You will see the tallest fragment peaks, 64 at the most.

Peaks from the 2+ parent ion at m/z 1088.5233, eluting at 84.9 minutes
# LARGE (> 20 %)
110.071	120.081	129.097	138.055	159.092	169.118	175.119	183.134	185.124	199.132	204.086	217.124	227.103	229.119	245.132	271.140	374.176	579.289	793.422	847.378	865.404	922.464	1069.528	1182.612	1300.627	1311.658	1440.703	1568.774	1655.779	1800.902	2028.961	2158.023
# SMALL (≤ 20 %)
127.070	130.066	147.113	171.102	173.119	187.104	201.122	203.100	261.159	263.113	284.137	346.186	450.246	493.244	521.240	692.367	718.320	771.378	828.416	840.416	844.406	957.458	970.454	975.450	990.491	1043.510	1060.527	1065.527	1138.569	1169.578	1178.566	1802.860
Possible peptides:
1. FPEFSQEELFETIEQFR (prob. 0.90)
Chemical formula: C101H142N22O32 | Calculated mass: 2175.0161 Da | Cleavages seen: 15 of 16 | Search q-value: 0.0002 | Precursor neutral mass: 2175.032 Da
Annotation: 1069.528 = y8; 120.081 = Imm-F; 1311.658 = y10; 374.176 = b3; 1182.612 = y9; 1440.703 = y11; 1655.779 = y13; 922.464 = y7; 793.422 = y6; 227.103 = int(PE); 2028.961 = y16; 1568.774 = y12; 579.289 = y4; 175.119 = y1; 245.132 = b2; 493.244 = a4; 1802.860 = y14; 450.246 = y3; 261.159 = int(LF); 692.367 = y5; 718.320 = b6-H2O; 521.240 = b4; 957.458 = y15-H2O++

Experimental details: Cleaved with trypsin.